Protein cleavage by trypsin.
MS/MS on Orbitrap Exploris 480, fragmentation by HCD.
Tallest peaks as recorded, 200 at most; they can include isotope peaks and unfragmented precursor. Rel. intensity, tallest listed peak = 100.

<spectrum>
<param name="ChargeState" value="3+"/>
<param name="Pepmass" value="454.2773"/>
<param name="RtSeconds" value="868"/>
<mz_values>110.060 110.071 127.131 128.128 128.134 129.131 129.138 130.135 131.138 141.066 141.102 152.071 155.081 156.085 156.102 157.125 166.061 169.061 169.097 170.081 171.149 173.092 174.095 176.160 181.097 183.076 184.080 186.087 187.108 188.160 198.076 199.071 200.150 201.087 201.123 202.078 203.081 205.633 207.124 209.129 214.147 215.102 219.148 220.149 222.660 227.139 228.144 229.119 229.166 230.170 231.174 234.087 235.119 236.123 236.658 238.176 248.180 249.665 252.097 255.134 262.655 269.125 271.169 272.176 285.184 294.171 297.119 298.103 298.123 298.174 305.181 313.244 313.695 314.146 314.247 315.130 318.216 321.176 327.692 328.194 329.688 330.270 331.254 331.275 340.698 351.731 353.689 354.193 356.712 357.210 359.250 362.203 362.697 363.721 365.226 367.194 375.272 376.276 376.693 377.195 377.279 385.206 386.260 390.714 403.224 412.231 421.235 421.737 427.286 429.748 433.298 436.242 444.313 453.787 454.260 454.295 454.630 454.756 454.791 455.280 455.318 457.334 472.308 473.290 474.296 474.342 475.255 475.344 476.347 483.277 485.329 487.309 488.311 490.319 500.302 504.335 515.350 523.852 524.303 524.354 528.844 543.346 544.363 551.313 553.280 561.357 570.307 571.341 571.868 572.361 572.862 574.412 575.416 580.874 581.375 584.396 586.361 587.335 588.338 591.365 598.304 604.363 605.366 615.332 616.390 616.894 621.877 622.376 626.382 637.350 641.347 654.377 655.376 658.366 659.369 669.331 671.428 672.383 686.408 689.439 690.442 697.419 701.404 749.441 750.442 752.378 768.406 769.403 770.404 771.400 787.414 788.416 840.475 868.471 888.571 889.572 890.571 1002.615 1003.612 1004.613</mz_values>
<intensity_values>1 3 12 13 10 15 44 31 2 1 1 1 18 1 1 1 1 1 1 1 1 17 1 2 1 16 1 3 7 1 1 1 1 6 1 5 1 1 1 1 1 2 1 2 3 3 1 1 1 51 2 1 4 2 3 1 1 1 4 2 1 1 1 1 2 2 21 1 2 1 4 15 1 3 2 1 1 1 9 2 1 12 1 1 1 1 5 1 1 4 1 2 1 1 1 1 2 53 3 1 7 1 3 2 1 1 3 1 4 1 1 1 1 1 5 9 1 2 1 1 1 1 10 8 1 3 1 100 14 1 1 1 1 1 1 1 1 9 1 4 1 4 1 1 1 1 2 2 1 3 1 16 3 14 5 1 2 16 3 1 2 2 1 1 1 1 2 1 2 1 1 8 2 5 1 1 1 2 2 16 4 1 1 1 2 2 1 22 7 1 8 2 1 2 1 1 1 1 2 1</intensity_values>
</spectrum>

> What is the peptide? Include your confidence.
EANK[TMT6plex]DVVK[TMT6plex] (0.99)

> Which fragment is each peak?
475.344 y2; 376.276 y1; 230.170 intact tag; 129.138 reporter ion; 130.135 reporter ion; 769.403 b5-H2O; 297.119 b3-H2O; 173.092 a2; 183.076 b2-H2O; 574.412 y3; 587.335 NK[TMT6plex]D internal; 689.439 y4; 129.131 reporter ion; 580.874 y6 2+; 476.347 y2 13C; 128.128 reporter ion; 127.131 reporter ion; 128.134 reporter ion; 472.308 NK[TMT6plex] internal; 523.852 y5 2+; 327.692 b4-H2O 2+; 473.290 K[TMT6plex]D internal; 654.377 b4-H2O; 787.414 b5; 770.404 b5-H2O 13C; 187.108 DV-CO internal; 377.279 y1 13C; 201.087 b2; 581.375 y6 2+ 13C; 690.442 y4 13C; 524.354 y5 2+ 13C; 543.346 ANK[TMT6plex] internal; 186.087 AN internal; 572.361 y6-NH3 2+; 588.338 NK[TMT6plex]D internal 13C; 575.416 y3 13C; 788.416 b5 13C; 655.376 b4-H2O 13C; 231.174 intact tag 13C; 131.138 reporter ion; 328.194 b4-H2O 2+ 13C; 868.471 b6-H2O; 298.123 b3-H2O 13C; 672.383 b4; 215.102 DV internal; 616.390 y7 2+; 671.428 y4-H2O; 444.313 NK[TMT6plex]-CO internal; 474.296 K[TMT6plex]D internal 13C; 385.206 b5-H2O 2+; 359.250 y1-NH3; 174.095 a2 13C; 238.176 y2 2+; 184.080 b2-H2O 13C; 616.894 y7 2+ 13C; 298.103 b3-NH3; 315.130 b3; 571.868 y6-H2O 2+; 771.400 b5-H2O 13C2; 457.334 y2-H2O; 572.862 y6-NH3 2+ 13C

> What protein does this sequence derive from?
Large ribosomal subunit protein uL22 (rplV, A0A0N0ZX59, Chryseobacterium indologenes), residues 14 to 21 (shared; other genes: 1).